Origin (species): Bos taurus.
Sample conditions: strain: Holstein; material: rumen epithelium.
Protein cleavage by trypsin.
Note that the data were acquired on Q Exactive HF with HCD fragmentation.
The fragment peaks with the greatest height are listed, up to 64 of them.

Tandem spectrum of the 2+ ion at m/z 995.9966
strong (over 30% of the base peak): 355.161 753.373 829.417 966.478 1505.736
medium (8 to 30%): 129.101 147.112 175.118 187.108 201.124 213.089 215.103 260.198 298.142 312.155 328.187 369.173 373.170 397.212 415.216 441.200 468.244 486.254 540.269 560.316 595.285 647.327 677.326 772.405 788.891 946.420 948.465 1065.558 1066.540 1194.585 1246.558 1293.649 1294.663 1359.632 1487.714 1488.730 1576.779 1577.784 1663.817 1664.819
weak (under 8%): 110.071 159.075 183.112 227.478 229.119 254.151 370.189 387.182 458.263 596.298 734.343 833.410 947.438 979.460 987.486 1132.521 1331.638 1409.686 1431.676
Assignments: y1 +K (147.112) | y2 +L (260.198) | y4 +WN (560.316) | y6 +PD (772.405) | y7 +G (829.417) | y8 +H (966.478) | y9 +V (1065.558) | y10 +E (1194.585) | y11 +V (1293.649) | y11(2+) (647.327) | y13 +PD (1505.736) | y13(2+) (753.373) | y14 +A (1576.779) | y14(2+) (788.891) | y15 +S (1663.817) | b2 +VD (215.103) | b3 +L (328.187) | b4 +S (415.216) | b5 +A (486.254) | b14 (1431.676) | y1-H2O (129.101) | y8-H2O (948.465) | y13-H2O (1487.714) | y13-NH3 (1488.730) | b4-H2O (397.212) | b5-H2O (468.244) | a2 (187.108) | a5 (458.263) | prec-NH3(2+) (987.486) | int. SA (159.075) | int. LS-H2O (183.112) | int. LS (201.124) | int. PD (213.089) | int. DL (229.119) | int. PDV (312.155) | int. PDVE (441.200) | int. PDVEV (540.269) | int. PDVEVH (677.326) | immonium H (110.071) | y11 M+1 (1294.663) | y14 M+1 (1577.784) | y15 M+1 (1664.819)
Putative peptide: VDLSAPDVEVHGPDWNLK
Reliability: 0.99
PTMs: none; Chemical formula: C89H135N23O29; Mass error: -0.5 ppm; Matched intensity: 76%; Protein's organism: Bos taurus; Measured neutral mass: 1989.979 Da; Residues the ladder does not order: V1-D2, P6-D7, P13-D14, W15-N16